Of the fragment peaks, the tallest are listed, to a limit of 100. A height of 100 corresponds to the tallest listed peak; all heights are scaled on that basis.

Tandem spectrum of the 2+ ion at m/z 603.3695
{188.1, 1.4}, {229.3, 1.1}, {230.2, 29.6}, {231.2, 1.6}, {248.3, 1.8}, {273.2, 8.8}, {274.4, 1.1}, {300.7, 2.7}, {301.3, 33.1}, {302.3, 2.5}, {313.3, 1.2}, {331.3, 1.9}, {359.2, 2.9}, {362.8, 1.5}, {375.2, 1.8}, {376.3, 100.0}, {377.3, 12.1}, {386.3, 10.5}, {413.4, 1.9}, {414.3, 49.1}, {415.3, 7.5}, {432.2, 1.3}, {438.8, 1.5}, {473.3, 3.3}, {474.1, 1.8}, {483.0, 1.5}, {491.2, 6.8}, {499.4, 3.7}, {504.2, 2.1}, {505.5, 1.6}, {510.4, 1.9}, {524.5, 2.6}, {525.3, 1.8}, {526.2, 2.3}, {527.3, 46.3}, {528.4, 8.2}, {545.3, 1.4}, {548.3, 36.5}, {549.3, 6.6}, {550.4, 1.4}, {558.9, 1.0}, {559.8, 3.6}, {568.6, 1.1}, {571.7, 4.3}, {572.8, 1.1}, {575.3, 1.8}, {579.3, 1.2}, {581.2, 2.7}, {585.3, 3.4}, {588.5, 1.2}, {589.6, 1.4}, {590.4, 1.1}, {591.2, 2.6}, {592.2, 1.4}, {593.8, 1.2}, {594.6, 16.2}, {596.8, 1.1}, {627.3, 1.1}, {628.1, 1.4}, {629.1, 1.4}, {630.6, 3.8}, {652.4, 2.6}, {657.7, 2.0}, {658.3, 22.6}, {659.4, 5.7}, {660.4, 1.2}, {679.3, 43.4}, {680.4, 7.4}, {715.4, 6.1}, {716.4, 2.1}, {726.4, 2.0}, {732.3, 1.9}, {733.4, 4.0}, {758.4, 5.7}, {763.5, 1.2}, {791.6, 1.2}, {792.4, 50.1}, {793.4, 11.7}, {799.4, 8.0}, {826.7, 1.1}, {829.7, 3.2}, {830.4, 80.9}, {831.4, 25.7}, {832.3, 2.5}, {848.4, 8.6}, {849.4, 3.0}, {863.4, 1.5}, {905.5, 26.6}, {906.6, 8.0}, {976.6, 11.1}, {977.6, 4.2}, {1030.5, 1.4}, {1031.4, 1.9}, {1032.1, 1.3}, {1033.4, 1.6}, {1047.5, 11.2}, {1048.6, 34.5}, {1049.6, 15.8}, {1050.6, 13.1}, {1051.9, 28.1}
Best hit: [TMT6plex]-AILMGDK[TMT6plex], firm
Mods: a TMT 6/10/11-plex tag on the N-terminus and a TMT 6/10/11-plex tag on K7
Monoisotopic mass: 1204.7255 Da
Precursor mass error: -0.9 ppm
Explained intensity: 69%
Peak identities:
- y1, 376.3
- y2, 491.2
- y3, 548.3
- y4, 679.3
- y5, 792.4
- y6, 905.5
- b1, 301.3
- b2, 414.3
- b3, 527.3
- b4, 658.3
- b5, 715.4
- b6, 830.4
- y1-NH3, 359.2
- y2-H2O, 473.3
- a1, 273.2
- a2, 386.3
- a3, 499.4
- precursor-H2O^2, 594.6
- y1+i, 377.3
- b2+i, 415.3
- b3+i, 528.4
- y3+i, 549.3
- b4+i, 659.4
- y4+i, 680.4
- b5+i, 716.4
- y5+i, 793.4
- b6+i, 831.4
- y6+i, 906.6

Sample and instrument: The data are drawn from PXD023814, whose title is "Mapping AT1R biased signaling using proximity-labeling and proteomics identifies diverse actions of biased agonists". The sample originates from Homo sapiens. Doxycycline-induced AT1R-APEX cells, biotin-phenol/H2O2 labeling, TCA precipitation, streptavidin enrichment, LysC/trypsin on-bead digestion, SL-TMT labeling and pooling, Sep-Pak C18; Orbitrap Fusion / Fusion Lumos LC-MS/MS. Experimental condition: material: cells (streptavidin-enriched proximity-labeled proteins); genotype: doxycycline-inducible AT1R-APEX overexpression; extract: biotin-streptavidin enrichment; method: TMT multiplexed labeling, Orbitrap. Cleaved with trypsin. Peptides were fragmented with CID. Low-resolution MS/MS; allow 0.5 m/z on fragment masses.